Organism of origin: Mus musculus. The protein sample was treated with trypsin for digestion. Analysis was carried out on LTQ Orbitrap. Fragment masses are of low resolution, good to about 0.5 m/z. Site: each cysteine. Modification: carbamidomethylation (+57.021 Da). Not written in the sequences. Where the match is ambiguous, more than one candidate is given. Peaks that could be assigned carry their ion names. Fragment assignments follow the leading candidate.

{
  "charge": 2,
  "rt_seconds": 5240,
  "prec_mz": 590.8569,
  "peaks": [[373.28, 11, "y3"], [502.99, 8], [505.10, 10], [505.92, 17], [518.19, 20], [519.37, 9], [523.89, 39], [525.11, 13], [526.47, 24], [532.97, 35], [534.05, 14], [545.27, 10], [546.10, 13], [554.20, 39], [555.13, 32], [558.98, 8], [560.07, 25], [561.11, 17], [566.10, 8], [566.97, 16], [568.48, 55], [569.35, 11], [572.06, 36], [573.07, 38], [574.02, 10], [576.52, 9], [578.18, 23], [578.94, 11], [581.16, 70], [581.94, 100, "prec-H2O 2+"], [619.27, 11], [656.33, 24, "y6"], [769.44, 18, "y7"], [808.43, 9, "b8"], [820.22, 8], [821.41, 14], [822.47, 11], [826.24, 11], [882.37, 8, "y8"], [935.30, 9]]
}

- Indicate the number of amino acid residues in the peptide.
  11 residues long.

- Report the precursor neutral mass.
  Using (m/z − 1.00728) × 2, the mass is 1179.699 Da.

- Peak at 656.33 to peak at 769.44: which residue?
  They sit 113.11 apart, and that matches leucine or isoleucine (L/I) (residue mass 113.08).

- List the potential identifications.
  NPSLLGILYGK[Label:13C(6)]
Confidence: 0.95

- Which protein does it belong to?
  1-acyl-sn-glycerol-3-phosphate acyltransferase gamma (Agpat3, Q9D517), residues 237 to 247.

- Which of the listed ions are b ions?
  b8.

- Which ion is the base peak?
  m/z: 581.94 | Ion: prec-H2O 2+ | Description: the whole peptide after loss of water

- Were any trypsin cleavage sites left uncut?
  Missed cleavages: none.